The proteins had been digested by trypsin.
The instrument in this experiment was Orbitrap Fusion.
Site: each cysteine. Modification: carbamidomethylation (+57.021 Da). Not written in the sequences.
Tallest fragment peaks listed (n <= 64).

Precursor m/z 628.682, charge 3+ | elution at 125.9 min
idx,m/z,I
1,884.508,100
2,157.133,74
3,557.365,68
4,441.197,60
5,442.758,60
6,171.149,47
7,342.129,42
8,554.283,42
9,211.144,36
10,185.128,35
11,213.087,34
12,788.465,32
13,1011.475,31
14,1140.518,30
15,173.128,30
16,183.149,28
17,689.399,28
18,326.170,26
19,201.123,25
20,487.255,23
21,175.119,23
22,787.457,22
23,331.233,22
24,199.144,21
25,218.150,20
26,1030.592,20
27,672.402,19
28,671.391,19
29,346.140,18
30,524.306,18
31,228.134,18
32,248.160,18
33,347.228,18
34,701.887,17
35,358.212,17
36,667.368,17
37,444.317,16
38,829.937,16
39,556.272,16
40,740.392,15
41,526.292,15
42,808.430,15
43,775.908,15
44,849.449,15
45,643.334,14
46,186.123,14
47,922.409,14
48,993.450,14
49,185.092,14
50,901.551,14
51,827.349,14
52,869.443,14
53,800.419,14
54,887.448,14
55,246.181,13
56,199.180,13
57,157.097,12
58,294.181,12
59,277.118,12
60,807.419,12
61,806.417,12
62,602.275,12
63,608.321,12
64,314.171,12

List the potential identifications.
VVDPLFESLPDEVIIAK (99%)

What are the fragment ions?
171.15  a_2+
199.14  b_2+
201.12  y_2-NH3+
218.15  y_2+
314.17  b_3+
326.17  internal-DPL
331.23  y_3+
342.13  internal-PDE
358.21  internal-PLF
441.20  internal-PDEV
442.76  y_8++
444.32  y_4+
487.26  internal-PLFE
524.31  b_5+
554.28  internal-PDEVI
667.37  internal-PDEVII
787.46  y_7+
800.42  b_7+
869.44  b_8-H2O+
884.51  y_8+
887.45  b_8+
Probably co-isolated: GVINVGDSIEIVGIRDTK [z=3] - b_2+ 157.10, y_2+ 248.16, y_6+ 689.40, y_7+ 788.47, y_8+ 901.55, y_9+ 1030.59